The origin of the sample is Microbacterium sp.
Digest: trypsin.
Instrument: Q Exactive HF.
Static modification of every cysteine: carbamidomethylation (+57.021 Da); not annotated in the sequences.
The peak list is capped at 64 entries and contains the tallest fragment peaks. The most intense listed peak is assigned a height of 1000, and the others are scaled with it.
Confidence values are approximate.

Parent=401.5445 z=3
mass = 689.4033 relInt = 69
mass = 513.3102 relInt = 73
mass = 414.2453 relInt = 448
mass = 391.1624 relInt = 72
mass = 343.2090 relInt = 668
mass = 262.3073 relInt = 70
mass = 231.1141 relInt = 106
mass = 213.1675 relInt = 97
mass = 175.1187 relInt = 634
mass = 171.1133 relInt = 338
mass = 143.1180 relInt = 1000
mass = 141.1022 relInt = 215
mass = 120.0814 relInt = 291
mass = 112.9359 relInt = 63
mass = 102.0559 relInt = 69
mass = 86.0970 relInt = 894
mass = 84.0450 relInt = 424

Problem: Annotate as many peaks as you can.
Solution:
m/z 175.1187: y1+ +R
m/z 343.2090: y3+ +PA
m/z 414.2453: y4+ +A
m/z 513.3102: y5+ +V
m/z 171.1133: b2+ +GL
m/z 143.1180: a2+
m/z 391.1624: int. FDQ
m/z 84.0450: immonium E-H2O
m/z 86.0970: immonium L/I
m/z 102.0559: immonium E
m/z 120.0814: immonium F

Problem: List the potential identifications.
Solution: GLEFDQVAPAR, 99%

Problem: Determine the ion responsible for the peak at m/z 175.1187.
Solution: m/z 175.1187 corresponds to y1+, i.e. the last residue (R), charge 1+.

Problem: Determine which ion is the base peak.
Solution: m/z 143.1180 = a2+; the first 2 residues (GL), charge 1+, minus CO.

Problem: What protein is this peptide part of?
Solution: Small ribosomal subunit protein uS5 (rpsE, A0A147EWL0, Microbacterium testaceum), residues 203 to 213 (shared; other genes: 1).

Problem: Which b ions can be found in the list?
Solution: b2.